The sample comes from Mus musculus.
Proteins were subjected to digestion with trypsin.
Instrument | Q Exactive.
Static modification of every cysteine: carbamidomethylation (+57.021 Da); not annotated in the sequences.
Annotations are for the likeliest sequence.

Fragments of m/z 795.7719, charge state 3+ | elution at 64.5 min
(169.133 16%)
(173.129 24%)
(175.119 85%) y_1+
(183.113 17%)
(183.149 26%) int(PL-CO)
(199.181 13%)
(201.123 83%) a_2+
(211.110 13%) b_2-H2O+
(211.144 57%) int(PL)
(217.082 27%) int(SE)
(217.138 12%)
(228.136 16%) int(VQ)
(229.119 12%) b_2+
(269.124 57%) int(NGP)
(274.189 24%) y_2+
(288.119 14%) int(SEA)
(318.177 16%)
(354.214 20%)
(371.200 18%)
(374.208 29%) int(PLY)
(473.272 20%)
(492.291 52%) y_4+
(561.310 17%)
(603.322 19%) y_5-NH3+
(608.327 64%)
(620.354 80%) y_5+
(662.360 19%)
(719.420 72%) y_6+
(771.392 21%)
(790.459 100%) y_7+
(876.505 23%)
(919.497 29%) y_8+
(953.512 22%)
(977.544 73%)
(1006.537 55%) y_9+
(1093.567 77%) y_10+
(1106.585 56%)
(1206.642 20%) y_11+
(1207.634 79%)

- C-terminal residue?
  Arginine, symbol R.

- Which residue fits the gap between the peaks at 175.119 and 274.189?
  Measured gap 99.070 versus residue mass 99.068: a match to valine (V).

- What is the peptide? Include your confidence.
  EVPLYVNGPPIISSEAVQFAVR (high, 99%)

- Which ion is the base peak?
  m/z 790.459 is assigned as y_7+, that is, the last 7 residues (AVQFAVR), charge 1+.

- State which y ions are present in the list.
  y1, y2, y4, y5, y6, y7, y8, y9, y10 and y11.